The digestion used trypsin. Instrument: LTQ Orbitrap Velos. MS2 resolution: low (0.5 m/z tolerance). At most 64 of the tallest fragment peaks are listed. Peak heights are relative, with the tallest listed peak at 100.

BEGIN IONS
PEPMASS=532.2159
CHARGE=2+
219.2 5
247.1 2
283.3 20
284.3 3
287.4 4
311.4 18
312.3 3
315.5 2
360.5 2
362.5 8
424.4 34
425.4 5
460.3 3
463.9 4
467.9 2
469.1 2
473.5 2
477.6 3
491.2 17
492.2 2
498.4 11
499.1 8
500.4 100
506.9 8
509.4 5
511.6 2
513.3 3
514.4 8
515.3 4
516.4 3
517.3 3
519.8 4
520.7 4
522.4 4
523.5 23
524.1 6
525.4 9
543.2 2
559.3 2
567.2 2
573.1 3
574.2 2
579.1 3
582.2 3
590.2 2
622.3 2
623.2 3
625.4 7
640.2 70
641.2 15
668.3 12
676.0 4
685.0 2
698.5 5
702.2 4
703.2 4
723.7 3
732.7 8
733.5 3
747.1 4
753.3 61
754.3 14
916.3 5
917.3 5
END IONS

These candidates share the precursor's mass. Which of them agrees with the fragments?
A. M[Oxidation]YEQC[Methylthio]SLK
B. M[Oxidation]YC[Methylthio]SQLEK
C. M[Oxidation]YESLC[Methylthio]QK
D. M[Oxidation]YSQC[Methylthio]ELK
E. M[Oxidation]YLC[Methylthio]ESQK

Best fit: E

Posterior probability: 99%
Peak assignments: 491.2 (y4); 640.2 (y5); 753.3 (y6); 916.3 (y7); 573.1 (b4); 702.2 (b5); 622.3 (y5-H2O); 623.2 (y5-NH3); 523.5 (prec-H2O²⁺); 492.2 (y4 isotope); 641.2 (y5 isotope); 754.3 (y6 isotope)